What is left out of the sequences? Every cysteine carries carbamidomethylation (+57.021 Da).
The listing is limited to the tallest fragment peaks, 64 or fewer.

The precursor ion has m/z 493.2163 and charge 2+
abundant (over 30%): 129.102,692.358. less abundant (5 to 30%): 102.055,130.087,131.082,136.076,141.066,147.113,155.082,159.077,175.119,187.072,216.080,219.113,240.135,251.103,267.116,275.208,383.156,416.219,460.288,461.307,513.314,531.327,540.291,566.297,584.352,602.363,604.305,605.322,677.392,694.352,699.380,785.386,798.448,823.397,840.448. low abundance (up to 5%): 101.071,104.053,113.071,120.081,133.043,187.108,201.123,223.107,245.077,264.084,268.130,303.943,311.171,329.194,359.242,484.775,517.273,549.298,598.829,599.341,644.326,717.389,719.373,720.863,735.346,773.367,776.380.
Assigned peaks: 101.071: immonium Q; 104.053: immonium M; 133.043: a1; 136.076: immonium Y; 175.119: y1; 264.084: a2; 566.297: y4; 694.352: y5
Peptide: CMQYLDR (fairly confident, 90%)
Mass error: +2.4 ppm; Explained intensity: 12%; Backbone bonds with an ion: 3 of 6; From protein: Vacuolar protein sorting-associated protein 4A (Vps4a, Q8VEJ9); Protein's organism: Mus musculus

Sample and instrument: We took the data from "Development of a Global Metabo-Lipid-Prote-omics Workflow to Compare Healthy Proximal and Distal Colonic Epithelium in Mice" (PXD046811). The sample was sourced from Mus musculus. Proteolysis was carried out with trypsin. Instrument = Q Exactive HF-X; fragmentation = HCD.